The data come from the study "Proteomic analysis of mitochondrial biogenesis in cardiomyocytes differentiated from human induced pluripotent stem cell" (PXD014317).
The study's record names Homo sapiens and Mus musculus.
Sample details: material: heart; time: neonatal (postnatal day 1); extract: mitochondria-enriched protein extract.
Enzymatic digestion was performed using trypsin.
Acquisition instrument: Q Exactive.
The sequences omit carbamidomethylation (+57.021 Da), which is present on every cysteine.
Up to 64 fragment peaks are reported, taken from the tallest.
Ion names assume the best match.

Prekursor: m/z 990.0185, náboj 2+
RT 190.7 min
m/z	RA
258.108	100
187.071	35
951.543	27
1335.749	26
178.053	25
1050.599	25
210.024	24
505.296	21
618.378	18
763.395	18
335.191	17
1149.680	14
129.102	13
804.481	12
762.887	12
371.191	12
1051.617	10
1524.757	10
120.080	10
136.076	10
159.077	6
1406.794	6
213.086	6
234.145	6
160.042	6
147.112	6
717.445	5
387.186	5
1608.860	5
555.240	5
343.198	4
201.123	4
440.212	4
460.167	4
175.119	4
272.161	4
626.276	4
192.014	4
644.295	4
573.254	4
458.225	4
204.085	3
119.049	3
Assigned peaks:
y1 +K 147.112
y2 +S 234.145
y3 +T 335.191
y5 +GL 505.296
y6 +L 618.378
y7 +V 717.445
y8 +S 804.481
y9 +F 951.543
y10 +V 1050.599
y11 +V 1149.680
y13 +GE 1335.749
y14 +A 1406.794
y16 +SD 1608.860
b2 +DA 187.071
b3 +A 258.108
b4 +L 371.191
b5 +S 458.225
b6 +D 573.254
b7 +A 644.295
y1-H2O 129.102
b5-H2O 440.212
b6-H2O 555.240
b7-H2O 626.276
a2 159.077
a4 343.198
LS internal 201.123
ALS internal 272.161
ALSD internal 387.186
F immonium 120.080
Peptide matches:
1. DAALSDAGEVVFSVLGLTSK [0.99]
PTMs: none; Formula: C87H143N21O31; Matched intensity: 74%; Backbone bonds with an ion: 16 of 19; Precursor neutral mass: 1978.022 Da; Residues whose order the peaks leave open: D1-A2, G8-E9, G16-L17